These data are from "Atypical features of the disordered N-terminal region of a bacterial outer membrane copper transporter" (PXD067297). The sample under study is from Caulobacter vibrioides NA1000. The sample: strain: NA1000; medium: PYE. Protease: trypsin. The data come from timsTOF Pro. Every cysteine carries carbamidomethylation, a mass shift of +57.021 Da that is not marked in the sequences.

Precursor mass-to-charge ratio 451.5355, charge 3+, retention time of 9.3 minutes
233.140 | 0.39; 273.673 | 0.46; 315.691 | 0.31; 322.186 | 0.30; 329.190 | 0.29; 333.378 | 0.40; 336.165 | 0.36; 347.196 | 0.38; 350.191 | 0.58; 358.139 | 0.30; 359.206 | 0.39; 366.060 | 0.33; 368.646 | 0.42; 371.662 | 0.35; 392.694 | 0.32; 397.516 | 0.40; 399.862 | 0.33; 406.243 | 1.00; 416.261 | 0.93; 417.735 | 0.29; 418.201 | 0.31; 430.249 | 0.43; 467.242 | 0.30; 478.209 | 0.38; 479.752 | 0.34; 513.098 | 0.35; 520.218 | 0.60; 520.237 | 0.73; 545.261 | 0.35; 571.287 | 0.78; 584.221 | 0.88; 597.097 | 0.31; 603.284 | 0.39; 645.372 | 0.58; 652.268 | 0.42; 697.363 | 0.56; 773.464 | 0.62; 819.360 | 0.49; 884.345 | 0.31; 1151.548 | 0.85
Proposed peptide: M(+15.99)PPKPAMSGM(+15.99)HH [strong, 85%]; or another sequence or form [very weak, 15%]
PTMs: oxidation on M1 and oxidation on M10
Calculated mass: 1351.5835 Da
Precursor mass error: +0.8 ppm
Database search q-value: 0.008
Precursor neutral mass: 1351.585 Da
Peak labels: y5+ 584.22, y6++ 358.14, y11++ 603.28, y8-CH4SO+ 819.36, b4-CH4SO+ 406.24